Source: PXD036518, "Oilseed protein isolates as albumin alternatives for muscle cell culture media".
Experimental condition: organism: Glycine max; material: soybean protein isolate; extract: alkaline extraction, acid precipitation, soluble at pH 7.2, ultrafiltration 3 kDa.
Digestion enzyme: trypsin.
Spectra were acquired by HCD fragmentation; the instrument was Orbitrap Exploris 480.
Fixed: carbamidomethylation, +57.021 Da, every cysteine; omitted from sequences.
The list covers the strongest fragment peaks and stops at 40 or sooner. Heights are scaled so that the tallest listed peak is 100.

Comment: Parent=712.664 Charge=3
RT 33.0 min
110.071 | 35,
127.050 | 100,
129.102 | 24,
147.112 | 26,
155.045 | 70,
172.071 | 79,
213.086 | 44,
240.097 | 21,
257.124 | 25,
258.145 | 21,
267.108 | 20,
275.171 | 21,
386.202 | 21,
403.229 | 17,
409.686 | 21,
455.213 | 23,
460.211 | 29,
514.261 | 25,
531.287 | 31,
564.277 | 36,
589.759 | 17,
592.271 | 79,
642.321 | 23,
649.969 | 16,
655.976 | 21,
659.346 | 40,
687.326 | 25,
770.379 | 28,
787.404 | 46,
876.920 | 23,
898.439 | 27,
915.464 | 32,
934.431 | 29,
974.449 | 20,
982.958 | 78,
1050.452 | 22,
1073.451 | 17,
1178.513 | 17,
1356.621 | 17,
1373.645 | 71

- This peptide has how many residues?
  Number of residues: 18.

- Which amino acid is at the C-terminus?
  Residue: lysine (K).

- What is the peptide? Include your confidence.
  GNPDIEHPETMQQQQQQK (confidence 0.99)

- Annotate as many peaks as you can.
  {"147.112": "y1 +K", "275.171": "y2 +Q", "403.229": "y3 +Q", "531.287": "y4 +Q", "659.346": "y5 +Q", "787.404": "y6 +Q", "915.464": "y7 +Q", "1373.645": "y11", "687.326": "y11^2+", "876.920": "y14^2+ +IEH", "934.431": "y15^2+ +D", "982.958": "y16^2+ +P", "172.071": "b2 +GN", "129.102": "y1-H2O", "258.145": "y2-NH3", "386.202": "y3-NH3", "514.261": "y4-NH3", "642.321": "y5-NH3", "770.379": "y6-NH3", "898.439": "y7-NH3", "1356.621": "y11-NH3", "974.449": "y16-NH3^2+", "155.045": "b2-NH3", "1073.451": "b10-NH3", "213.086": "PD internal", "257.124": "QQ internal", "267.108": "EH internal", "455.213": "PDIE internal", "592.271": "PDIEH internal", "110.071": "H immonium"}

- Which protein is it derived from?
  Glycinin G5 (GY5, P04347, Glycine max), residues 191 to 208; the same sequence is also encoded elsewhere (other genes: 1).

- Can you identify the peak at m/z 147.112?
  m/z 147.112 is due to y1, that is, the last residue (K), charge 1+.

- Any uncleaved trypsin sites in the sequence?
  No site was missed.